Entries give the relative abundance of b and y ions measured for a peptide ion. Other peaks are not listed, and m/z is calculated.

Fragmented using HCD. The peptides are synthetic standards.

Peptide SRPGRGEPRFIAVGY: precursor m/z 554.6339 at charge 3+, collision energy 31
182.081[310] = y1
239.103[470] = y2
244.140[90] = b2
277.662[110] = b5++
338.171[40] = y3
370.694[540] = b7++
398.215[40] = b4
497.270[40] = b9++
526.282[120] = y9++
554.316[1000] = b5
554.793[670] = y10++
627.347[30] = b11++
661.354[70] = y12++
662.865[110] = b12++
709.881[410] = y13++
712.399[170] = b13++
740.910[140] = b14++
922.515[220] = y8

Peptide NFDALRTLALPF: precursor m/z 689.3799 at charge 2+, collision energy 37
166.086[80] = y1
262.119[50] = b2
263.139[1000] = y2
376.223[20] = y3
377.146[30] = b3
448.183[40] = b4
717.368[30] = b6
817.493[10] = y7
818.416[30] = b7
931.500[50] = b8
1002.537[220] = b9
1115.621[90] = b10
1116.641[70] = y10

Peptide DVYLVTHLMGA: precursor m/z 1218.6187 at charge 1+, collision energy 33
215.103[120] = b2
378.166[1000] = b3
491.250[730] = b4
528.260[520] = y5
590.318[470] = b5
629.308[480] = y6
691.366[400] = b6
728.376[160] = y7
828.425[620] = b7
941.509[870] = b8
1072.550[260] = b9
1129.571[100] = b10

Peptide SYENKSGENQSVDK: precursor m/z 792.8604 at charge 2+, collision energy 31
147.113[272] = y1
251.103[576] = b2
262.140[380] = y2
361.208[76] = y3
380.145[217] = b3
448.240[87] = y4
546.270[228] = y10++
690.342[76] = y6
876.406[261] = y8
963.438[1000] = y9
1091.533[185] = y10

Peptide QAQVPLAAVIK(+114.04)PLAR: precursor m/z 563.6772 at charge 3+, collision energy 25
175.119[20] = y1
200.103[70] = b2
228.650[30] = y4++
246.156[20] = y2
328.162[40] = b3
349.719[80] = y5++
406.261[220] = y6++
427.230[60] = b4
455.795[120] = y7++
456.293[580] = y4
491.314[50] = y8++
524.283[20] = b5
526.832[60] = y9++
583.374[20] = y10++
631.901[1000] = y11++
637.367[30] = b6
681.435[140] = y12++
698.431[340] = y5
708.404[70] = b7
745.464[40] = y13++
779.441[150] = b8
780.983[10] = y14++
811.515[430] = y6
878.509[80] = b9
910.583[120] = y7
981.620[70] = y8
991.594[20] = b10
1052.657[60] = y9
1262.794[20] = y11

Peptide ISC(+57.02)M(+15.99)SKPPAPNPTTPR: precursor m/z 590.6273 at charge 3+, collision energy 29
175.119[20] = y1
201.123[130] = b2
272.172[50] = y2
286.164[260] = y5++
343.185[30] = y6++
361.154[40] = b3
373.219[50] = y3
391.711[720] = y7++
410.688[20] = b7++
459.215[30] = b8++
474.267[60] = y4
494.733[50] = b9++
508.189[30] = b4
524.283[590] = y10++
571.320[1000] = y5
588.330[100] = y11++
595.221[20] = b5
600.281[20] = b11++
631.846[200] = y12++
685.363[170] = y6
705.364[440] = y13++
723.316[90] = b6
782.416[410] = y7
785.379[340] = y14++
828.895[460] = y15++
853.453[40] = y8
950.505[90] = y9
988.459[210] = b9
1047.558[360] = y10
1199.555[20] = b11

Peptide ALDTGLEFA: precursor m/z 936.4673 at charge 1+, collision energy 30
185.128[160] = b2
237.123[340] = y2
300.155[690] = b3
366.166[120] = y3
401.203[650] = b4
458.225[1000] = b5
571.309[520] = b6
700.351[380] = b7

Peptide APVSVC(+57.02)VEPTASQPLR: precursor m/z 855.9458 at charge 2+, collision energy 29
169.097[330] = b2
175.119[40] = y1
268.166[190] = b3
355.198[210] = b4
385.256[130] = y3
454.266[80] = b5
513.314[30] = y4
600.346[50] = y5
614.297[90] = b6
629.316[20] = y11++
671.383[30] = y6
713.365[60] = b7
772.431[30] = y7
820.427[80] = y15++
842.408[70] = b8
869.484[1000] = y8
998.527[580] = y9
1097.595[380] = y10
1257.626[960] = y11
1356.694[220] = y12
1443.726[430] = y13
1542.794[130] = y14

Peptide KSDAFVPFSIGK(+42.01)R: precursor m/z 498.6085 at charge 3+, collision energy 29
175.119[50] = y1
258.169[40] = y4++
301.685[20] = y5++
324.671[30] = b6++
331.161[30] = b3
345.224[30] = y2
373.198[60] = b7++
402.198[40] = b4
402.246[570] = y3
423.745[540] = y7++
473.279[10] = y8++
490.248[10] = b9++
515.330[260] = y4
549.267[410] = b5
602.362[960] = y5
648.335[1000] = b6
745.388[30] = b7
749.430[380] = y6
846.483[440] = y7
892.456[80] = b8
979.488[80] = b9

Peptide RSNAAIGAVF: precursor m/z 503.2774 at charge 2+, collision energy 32
166.086[310] = y1
250.632[30] = b5++
265.155[120] = y2
307.174[70] = b6++
335.685[190] = b7++
336.192[60] = y3
371.204[20] = b8++
429.220[30] = b4
500.258[220] = b5
613.342[90] = b6
670.363[500] = b7
741.400[1000] = b8
840.469[230] = b9

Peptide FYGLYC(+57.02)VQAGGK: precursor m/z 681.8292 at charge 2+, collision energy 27
147.113[20] = y1
204.134[40] = y2
261.156[110] = y3
311.139[370] = b2
332.193[160] = y4
368.160[710] = b3
441.711[100] = y8++
460.251[140] = y5
481.245[100] = b4
498.253[30] = y9++
526.763[20] = y10++
559.320[150] = y6
608.295[120] = y11++
644.308[30] = b5
719.350[460] = y7
804.339[10] = b6
882.414[850] = y8
903.407[10] = b7
995.498[130] = y9
1052.519[1000] = y10
1215.583[60] = y11

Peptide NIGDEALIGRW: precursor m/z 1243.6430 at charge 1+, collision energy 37
228.134[288] = b2
400.183[212] = b4
529.225[197] = b5
531.304[167] = y4
600.262[318] = b6
644.388[91] = y5
713.346[167] = b7
715.425[424] = y6
844.468[1000] = y7
1039.553[136] = b10

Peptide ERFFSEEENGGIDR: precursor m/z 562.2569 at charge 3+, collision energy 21
175.119[80] = y1
259.140[30] = y5++
286.151[80] = b2
290.146[270] = y2
316.162[250] = y6++
334.164[30] = b5++
380.683[150] = y7++
398.685[110] = b6++
403.230[170] = y3
433.219[50] = b3
445.204[100] = y8++
460.251[440] = y4
463.206[300] = b7++
509.725[60] = y9++
517.273[1000] = y5
527.727[360] = b8++
553.241[70] = y10++
580.288[370] = b4
584.749[170] = b9++
613.260[200] = b10++
631.316[960] = y6
641.770[30] = b11++
667.320[270] = b5
755.826[10] = b13++
760.358[330] = y7
778.360[140] = y13++
796.362[590] = b6
889.401[140] = y8
925.405[490] = b7
1054.448[300] = b8
1282.533[10] = b11